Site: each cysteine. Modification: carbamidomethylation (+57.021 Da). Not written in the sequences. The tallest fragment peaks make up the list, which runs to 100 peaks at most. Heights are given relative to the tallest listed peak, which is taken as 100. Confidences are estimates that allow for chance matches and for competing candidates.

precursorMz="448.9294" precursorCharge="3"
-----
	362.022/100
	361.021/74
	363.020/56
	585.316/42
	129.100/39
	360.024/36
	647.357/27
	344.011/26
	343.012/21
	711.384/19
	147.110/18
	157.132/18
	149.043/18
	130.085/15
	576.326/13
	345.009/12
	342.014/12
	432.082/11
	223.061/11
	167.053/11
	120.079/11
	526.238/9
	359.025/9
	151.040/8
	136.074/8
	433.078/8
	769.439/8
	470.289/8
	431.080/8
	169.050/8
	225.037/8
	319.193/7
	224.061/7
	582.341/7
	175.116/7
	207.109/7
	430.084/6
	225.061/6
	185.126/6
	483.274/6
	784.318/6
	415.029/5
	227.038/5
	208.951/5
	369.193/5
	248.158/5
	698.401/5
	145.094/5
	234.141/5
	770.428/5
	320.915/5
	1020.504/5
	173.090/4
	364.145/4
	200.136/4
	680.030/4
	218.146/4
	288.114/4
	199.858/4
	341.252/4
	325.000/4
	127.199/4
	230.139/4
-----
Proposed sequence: KEIVEIGKEATK [highly likely, 90%]
Monoisotopic mass: 1343.7660 Da
Error: +0.3 ppm
Backbone bonds with an ion: 5 of 11
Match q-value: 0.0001
Peak annotations:
147.11  y1
248.16  y2
319.19  y3
576.33  y5
470.29  b4
769.44  b7
129.10  y1-H2O
130.09  y1-NH3

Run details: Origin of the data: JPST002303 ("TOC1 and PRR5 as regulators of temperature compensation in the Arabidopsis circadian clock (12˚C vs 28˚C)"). Sample species: Arabidopsis thaliana. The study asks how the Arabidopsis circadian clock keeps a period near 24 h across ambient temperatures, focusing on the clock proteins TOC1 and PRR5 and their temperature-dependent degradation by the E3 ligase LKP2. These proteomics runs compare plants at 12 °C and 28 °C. Peptides were produced with trypsin as the protease. Measured on Orbitrap Exploris 480 (HCD).